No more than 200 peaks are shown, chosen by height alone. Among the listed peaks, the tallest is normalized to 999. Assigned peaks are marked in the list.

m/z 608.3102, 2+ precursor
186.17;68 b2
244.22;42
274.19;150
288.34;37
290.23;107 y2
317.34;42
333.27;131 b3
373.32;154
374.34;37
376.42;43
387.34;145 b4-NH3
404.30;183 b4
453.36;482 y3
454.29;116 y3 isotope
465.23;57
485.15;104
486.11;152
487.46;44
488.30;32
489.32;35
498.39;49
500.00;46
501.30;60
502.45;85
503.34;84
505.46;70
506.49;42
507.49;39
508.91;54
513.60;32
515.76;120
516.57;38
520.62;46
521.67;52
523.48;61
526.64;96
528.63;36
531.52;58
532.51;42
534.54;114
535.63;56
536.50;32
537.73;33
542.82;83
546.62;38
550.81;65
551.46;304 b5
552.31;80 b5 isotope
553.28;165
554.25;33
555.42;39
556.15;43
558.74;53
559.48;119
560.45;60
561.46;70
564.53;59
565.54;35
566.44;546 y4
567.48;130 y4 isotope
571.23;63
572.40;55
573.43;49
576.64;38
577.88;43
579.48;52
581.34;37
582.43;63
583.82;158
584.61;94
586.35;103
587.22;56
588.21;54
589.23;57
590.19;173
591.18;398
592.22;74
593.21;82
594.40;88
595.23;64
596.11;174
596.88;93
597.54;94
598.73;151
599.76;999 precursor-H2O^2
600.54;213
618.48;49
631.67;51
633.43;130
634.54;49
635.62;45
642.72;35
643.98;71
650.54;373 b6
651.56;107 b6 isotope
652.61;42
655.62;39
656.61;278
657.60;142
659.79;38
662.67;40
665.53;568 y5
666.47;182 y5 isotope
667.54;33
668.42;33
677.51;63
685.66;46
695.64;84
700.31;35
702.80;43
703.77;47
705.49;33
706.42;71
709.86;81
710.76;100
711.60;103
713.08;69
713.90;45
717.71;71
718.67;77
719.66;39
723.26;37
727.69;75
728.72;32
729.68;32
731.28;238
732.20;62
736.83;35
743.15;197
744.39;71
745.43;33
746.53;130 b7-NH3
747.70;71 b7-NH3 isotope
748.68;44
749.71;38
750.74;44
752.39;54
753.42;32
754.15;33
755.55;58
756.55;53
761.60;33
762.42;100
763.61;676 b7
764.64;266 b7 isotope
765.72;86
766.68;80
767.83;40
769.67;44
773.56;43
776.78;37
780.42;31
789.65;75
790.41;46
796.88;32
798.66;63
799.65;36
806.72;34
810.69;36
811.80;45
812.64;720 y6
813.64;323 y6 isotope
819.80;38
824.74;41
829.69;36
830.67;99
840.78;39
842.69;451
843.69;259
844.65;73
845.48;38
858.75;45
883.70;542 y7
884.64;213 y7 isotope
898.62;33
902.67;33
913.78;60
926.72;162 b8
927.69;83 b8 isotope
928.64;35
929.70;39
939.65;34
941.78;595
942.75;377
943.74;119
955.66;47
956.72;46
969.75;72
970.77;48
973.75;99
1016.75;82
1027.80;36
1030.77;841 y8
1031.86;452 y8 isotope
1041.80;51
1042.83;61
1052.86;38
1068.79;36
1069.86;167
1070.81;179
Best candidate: GQFAFVLYDR
Confidence in the match: very strong
Other contenders: none in contention
Molecular formula: C58H82N14O15
Monoisotopic mass: 1214.6084 Da
Mass error: -2.1 ppm
Intensity explained: 41%
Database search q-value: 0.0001
Measured neutral mass: 1214.606 Da
Order taken from the database: G1-Q2, D9-R10

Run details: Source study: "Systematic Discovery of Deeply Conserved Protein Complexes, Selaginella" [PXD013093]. organism=Selaginella moellendorffii. Enzyme: trypsin. The experiment used Orbitrap Fusion Lumos as its mass spectrometer. Expect fragment mass errors of up to 0.5 m/z.